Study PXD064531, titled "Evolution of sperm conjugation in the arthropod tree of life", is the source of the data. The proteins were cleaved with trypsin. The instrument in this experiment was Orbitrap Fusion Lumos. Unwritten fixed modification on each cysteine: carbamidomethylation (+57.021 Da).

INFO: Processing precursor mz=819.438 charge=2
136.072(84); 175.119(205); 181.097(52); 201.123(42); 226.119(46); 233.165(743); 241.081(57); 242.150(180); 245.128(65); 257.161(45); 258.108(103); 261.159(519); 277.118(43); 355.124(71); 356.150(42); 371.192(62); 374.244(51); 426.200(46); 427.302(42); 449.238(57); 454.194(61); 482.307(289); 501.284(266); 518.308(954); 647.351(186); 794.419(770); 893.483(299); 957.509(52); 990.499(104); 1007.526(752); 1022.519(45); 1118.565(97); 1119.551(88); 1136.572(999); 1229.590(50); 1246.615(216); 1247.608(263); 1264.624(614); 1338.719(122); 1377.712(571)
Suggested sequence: FIIQENVFEPFVR
P(correct): 99%
Chemical formula: C79H116N18O20 | Intensity explained: 88% | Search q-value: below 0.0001 | Source protein: Aldehyde dehydrogenase domain-containing protein (g.20142, A0A1B6FCG2) | Neutral mass: 1636.861 Da | Stretches of unproven order: F1-I2, P10-V12
Annotated peaks:
* 175.119 = y(1)
* 233.165 = a(2)
* 242.150 = IQ internal
* 245.128 = PF internal
* 257.161 = y(2)-NH3
* 258.108 = QE internal
* 261.159 = b(2)
* 277.118 = FE internal
* 371.192 = IQE internal
* 374.244 = b(3)
* 501.284 = y(4)-NH3
* 518.308 = y(4)
* 647.351 = y(5)
* 794.419 = y(6)
* 893.483 = y(7)
* 990.499 = y(8)-NH3
* 1007.526 = y(8)
* 1118.565 = y(9)-H2O
* 1119.551 = y(9)-NH3
* 1136.572 = y(9)
* 1246.615 = y(10)-H2O
* 1247.608 = y(10)-NH3
* 1264.624 = y(10)
* 1377.712 = y(11)